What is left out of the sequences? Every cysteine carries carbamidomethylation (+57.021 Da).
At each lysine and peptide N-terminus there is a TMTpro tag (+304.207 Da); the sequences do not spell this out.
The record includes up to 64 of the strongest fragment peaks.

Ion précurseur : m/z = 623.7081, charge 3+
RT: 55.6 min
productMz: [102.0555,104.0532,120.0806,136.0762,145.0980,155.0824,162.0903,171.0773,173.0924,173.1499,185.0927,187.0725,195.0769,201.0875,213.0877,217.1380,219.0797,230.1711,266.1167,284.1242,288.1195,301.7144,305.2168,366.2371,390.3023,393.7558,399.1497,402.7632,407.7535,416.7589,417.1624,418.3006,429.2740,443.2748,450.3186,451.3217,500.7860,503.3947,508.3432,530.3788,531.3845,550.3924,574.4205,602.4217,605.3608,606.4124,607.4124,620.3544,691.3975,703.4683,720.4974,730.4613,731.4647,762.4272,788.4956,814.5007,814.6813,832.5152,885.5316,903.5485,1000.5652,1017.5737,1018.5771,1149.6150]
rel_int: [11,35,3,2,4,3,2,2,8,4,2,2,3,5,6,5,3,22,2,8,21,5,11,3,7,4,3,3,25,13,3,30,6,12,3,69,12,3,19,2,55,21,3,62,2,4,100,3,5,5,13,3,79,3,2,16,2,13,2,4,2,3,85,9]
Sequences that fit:
1. LLAETADMIGVK (very high, 99%)
Modified residues: only the fixed ones
Chemical formula: C71[13C]14H147N15[15N]4O24S
Monoisotopic mass: 1868.0938 Da
Intensity explained: 77%
Bonds covered: 11 of 11
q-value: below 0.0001
Protein's organism: Mus musculus
Measured neutral mass: 1868.102 Da
Annotated peaks: 451.3217: y1, 550.3924: y2, 607.4124: y3, 720.4974: y4, 418.3006: b1, 531.3845: b2, 602.4217: b3, 731.4647: b4, 832.5152: b5, 903.5485: b6, 1018.5771: b7, 1149.6150: b8, 703.4683: y4-NH3, 814.5007: b5-H2O, 885.5316: b6-H2O, 1000.5652: b7-H2O, 390.3023: a1, 503.3947: a2, 145.0980: int TA-CO, 155.0824: int TA-H2O, 173.0924: int TA, 187.0725: int AD, 201.0875: int AE, 288.1195: int TAD, 417.1624: int ETAD, 102.0555: immonium E, 104.0532: immonium M, 305.2168: tag ion

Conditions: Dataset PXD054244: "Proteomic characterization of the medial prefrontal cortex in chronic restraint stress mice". The sample was taken from Mus musculus. Sample conditions: material: medial prefrontal cortex. The proteins underwent trypsin digestion. The mass spectrometer used for acquisition was Orbitrap Fusion Lumos.